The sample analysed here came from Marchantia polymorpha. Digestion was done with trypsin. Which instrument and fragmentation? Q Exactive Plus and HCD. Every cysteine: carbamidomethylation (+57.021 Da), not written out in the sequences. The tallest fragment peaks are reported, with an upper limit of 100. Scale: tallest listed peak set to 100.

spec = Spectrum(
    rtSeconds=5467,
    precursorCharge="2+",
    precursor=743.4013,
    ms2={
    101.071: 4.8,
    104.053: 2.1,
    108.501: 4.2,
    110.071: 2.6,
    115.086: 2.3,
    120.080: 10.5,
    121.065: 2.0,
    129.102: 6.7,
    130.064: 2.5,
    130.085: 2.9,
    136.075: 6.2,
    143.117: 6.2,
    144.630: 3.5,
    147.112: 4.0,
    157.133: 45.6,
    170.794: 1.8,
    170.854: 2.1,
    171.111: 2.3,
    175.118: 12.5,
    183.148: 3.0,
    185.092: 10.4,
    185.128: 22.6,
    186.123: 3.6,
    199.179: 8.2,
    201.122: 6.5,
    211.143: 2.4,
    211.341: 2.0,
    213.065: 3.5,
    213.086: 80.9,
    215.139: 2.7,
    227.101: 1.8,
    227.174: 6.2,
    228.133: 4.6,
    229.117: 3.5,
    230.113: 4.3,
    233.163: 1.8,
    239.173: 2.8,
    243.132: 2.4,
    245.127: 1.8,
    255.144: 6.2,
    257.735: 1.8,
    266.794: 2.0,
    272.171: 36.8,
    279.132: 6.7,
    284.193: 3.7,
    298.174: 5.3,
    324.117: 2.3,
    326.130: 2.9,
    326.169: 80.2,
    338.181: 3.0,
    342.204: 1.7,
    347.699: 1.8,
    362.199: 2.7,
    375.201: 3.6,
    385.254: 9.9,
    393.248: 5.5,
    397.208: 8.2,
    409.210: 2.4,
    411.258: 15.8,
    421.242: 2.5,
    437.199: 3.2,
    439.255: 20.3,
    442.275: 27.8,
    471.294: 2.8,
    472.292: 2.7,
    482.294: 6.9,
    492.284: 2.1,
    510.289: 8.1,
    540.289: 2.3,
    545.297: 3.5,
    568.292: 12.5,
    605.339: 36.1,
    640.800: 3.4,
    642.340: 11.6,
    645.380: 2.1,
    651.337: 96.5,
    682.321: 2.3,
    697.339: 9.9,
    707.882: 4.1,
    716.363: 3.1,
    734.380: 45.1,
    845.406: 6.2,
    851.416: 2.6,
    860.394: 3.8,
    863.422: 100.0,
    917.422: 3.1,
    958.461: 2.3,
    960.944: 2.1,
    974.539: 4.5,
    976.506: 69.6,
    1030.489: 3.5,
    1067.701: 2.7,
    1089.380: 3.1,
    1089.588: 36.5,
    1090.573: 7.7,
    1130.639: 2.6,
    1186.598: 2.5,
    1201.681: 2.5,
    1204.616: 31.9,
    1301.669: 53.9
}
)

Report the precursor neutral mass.
1484.788 Da, i.e. (m/z − 1.00728) × 2.

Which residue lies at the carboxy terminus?
Arginine, R.

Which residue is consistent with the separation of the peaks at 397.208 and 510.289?
The residue matching the gap of 113.081 is leucine or isoleucine (L/I), residue mass 113.084.

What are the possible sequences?
ALPDLLEEYGLPR
Certainty: 0.99

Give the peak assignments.
y1 (175.118); y2 (272.171); y3 (385.254); y4 (442.275); y5 (605.339); y6 (734.380); y7 (863.422); y8 (976.506); y9 (1089.588); y9²⁺ (545.297); y10 (1204.616); y11 (1301.669); y11²⁺ (651.337); y12²⁺ (707.882); b2 (185.128); b4 (397.208); b5 (510.289); y2-NH3 (255.144); y6-H2O (716.363); y7-H2O (845.406); y10-H2O (1186.598); b5-H2O (492.284); a2 (157.133); a5 (482.294); int GL-CO (143.117); int GL (171.111); int LP-CO (183.148); int PD-CO (185.092); int LL-CO (199.179); int DL-CO (201.122); int LP (211.143); int PD (213.086); int LE-CO (215.139); int LL (227.174); int DL (229.117); int LE (243.132); int LPD (326.169); int LPDL (439.255); int PDLLE (568.292); int PDLLEE (697.339); immonium Y (136.075)

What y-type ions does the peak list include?
y1, y2, y3, y4, y5, y6, y7, y8, y9, y10, y11 and y12.

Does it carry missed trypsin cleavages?
No site was missed.

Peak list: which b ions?
b2, b4 and b5.